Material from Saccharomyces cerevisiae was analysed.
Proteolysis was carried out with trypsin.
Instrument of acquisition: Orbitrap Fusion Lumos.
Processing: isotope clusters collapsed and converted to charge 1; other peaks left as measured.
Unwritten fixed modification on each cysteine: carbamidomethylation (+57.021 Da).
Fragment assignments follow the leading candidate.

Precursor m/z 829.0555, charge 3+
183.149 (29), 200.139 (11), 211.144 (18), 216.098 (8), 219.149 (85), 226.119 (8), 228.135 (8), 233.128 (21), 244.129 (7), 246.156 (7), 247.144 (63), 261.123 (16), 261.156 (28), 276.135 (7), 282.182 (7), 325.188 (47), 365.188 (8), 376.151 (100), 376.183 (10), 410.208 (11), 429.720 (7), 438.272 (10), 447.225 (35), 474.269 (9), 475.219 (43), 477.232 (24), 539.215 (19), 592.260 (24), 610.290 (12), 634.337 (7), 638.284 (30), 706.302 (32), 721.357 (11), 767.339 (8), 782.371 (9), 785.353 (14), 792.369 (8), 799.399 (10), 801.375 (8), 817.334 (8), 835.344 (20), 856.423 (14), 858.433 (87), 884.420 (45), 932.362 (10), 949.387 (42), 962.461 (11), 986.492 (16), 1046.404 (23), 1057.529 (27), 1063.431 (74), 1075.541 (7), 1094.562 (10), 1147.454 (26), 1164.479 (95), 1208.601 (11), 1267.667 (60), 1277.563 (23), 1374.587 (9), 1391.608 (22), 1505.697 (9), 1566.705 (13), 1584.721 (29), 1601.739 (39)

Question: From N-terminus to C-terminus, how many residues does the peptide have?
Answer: 21 residues.

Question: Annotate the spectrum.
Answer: y2 (261.156); y3 (376.183); y4 (477.232); y5 (592.260); y6 (706.302); y7 (835.344); y8 (949.387); y9 (1063.431); y10 (1164.479); y11 (1277.563); y12 (1391.608); y14 (1601.739); y14^2 (801.375); b2 (247.144); b3 (410.208); b6 (785.353); b7 (884.420); b9 (1094.562); b10 (1208.601); y2-NH3 (244.129); y7-H2O (817.334); y8-NH3 (932.362); y9-NH3 (1046.404); y10-NH3 (1147.454); y12-NH3 (1374.587); y14-NH3 (1584.721); y14-H2O^2 (792.369); b6-H2O (767.339); a2 (219.149); a7 (856.423); int(PL-CO) (183.149); int(LN-CO) (200.139); int(PL) (211.144); int(TN) (216.098); int(LN) (228.135); int(YP-CO) (233.128); int(YP) (261.123); int(PLN) (325.188); int(PYD) (376.151); int(PLNL) (438.272); int(PYDV) (475.219); int(YPYD) (539.215)

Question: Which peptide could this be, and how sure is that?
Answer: FVYPYDVPLNLTNNENDTDNK [confident]

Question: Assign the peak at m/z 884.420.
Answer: m/z 884.420 is b7: the first 7 residues (FVYPYDV), charge 1+.

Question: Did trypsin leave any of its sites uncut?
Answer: No missed cleavages.

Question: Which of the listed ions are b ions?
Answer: b2, b3, b6, b7, b9 and b10.